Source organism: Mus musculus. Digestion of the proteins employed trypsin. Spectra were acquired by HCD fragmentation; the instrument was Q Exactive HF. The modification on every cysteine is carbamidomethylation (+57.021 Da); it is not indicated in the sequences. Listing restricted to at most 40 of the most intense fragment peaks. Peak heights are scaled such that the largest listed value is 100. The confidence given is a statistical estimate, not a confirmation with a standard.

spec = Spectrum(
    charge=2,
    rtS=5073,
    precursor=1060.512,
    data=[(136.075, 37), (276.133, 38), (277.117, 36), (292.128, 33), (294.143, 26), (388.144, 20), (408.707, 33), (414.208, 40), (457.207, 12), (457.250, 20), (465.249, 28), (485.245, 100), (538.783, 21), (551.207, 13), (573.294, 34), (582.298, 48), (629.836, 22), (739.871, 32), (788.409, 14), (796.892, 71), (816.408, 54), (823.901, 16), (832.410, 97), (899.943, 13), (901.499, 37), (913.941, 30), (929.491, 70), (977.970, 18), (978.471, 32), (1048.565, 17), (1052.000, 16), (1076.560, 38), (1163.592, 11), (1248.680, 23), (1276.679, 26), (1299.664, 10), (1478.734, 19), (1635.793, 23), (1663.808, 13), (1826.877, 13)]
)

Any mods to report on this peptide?
No.

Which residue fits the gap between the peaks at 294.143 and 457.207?
The step is 163.064; tyrosine (Y) has residue mass 163.063 and matches it.

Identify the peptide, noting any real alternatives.
RQEAPPHIFSISDNAYQF
Posterior probability: 99%

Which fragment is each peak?
294.143 is y(2), 457.207 is y(3), 414.208 is b(3), 485.245 is b(4), 582.298 is b(5), 816.408 is b(7), 929.491 is b(8), 1076.560 is b(9), 538.783 is b(9)(2+), 1163.592 is b(10), 1276.679 is b(11), 1478.734 is b(13), 739.871 is b(13)(2+), 796.892 is b(14)(2+), 1663.808 is b(15), 832.410 is b(15)(2+), 1826.877 is b(16), 913.941 is b(16)(2+), 977.970 is b(17)(2+), 276.133 is y(2)-H2O, 277.117 is y(2)-NH3, 573.294 is b(10)-H2O(2+), 629.836 is b(11)-H2O(2+), 823.901 is b(15)-NH3(2+), 457.250 is a(4), 788.409 is a(7), 901.499 is a(8), 1048.565 is a(9), 1248.680 is a(11), 1052.000 is parent-NH3(2+), 292.128 is int. YQ, 388.144 is int. SDNA, 136.075 is imm Y, 978.471 is b(17)(2+) isotope

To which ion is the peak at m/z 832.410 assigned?
mz=832.410; ion=b(15)(2+); description=the first 15 residues (RQEAPPHIFSISDNA), charge 2+

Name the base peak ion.
m/z: 485.245 | Ion: b(4) | Description: the first 4 residues (RQEA), charge 1+

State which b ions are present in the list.
b3, b4, b5, b7, b8, b9, b10, b11, b13, b14, b15, b16 and b17.